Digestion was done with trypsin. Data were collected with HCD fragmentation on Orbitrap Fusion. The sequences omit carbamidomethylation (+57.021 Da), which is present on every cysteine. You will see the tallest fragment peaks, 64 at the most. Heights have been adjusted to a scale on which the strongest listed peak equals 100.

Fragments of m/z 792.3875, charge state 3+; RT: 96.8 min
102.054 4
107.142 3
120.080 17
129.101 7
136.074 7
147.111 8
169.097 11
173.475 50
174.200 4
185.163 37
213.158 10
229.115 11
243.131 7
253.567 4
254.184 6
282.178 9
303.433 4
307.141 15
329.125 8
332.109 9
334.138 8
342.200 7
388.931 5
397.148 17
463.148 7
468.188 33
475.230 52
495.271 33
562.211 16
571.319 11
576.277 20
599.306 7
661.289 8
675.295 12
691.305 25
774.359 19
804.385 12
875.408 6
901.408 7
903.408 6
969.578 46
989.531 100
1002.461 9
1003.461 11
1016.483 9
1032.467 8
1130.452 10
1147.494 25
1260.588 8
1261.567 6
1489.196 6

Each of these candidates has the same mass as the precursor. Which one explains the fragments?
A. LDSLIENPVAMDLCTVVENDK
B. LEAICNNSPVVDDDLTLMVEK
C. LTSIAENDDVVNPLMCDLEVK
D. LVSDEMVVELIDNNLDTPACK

D, that is, LVSDEMVVELIDNNLDTPACK. Match counts for b and y ions: 2 for A, 2 for B, 1 for C and 12 for D.

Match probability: 99%
What each peak is: 102.054 is imm E, 129.101 is y1-H2O, 147.111 is y1, 185.163 is a2, 213.158 is b2, 282.178 is b3-H2O, 307.141 is y2, 329.125 is internal-PAC, 342.200 is internal-VEL, 463.148 is internal-SDEM, 475.230 is y4, 576.277 is y5, 675.295 is b6, 691.305 is y6, 774.359 is b7, 804.385 is y7, 901.408 is y8-NH3, 1002.461 is b9, 1003.461 is b9 M+1, 1032.467 is y9, 1147.494 is y10, 1260.588 is y11